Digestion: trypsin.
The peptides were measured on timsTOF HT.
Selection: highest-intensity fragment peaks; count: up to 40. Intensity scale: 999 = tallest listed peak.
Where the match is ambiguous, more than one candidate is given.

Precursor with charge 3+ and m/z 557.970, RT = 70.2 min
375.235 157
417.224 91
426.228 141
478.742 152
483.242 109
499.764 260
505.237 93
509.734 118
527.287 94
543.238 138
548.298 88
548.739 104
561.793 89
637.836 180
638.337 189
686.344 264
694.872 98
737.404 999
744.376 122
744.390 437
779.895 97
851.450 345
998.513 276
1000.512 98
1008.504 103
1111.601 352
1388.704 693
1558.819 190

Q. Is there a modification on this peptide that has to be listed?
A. None to report.

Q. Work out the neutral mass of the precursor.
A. (m/z − 1.00728) × 3 = 1670.888 Da.

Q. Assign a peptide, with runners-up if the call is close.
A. LAVNYLFNPQHSLR (confidence 99%)

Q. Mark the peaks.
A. 375.235 (y3+); 417.224 (y7-H2O++); 426.228 (y7++); 499.764 (y8++); 637.836 (y10++); 638.337 (y10++ isotope); 686.344 (y11-NH3++); 737.404 (y6+); 744.390 (y12++); 851.450 (y7+); 998.513 (y8+); 1111.601 (y9+); 1388.704 (y11+); 1558.819 (y13+)

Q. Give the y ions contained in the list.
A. y3, y6, y7, y8, y9, y10, y11, y12 and y13.

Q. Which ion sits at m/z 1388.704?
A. m/z 1388.704 represents y11+, namely the last 11 residues (NYLFNPQHSLR), charge 1+.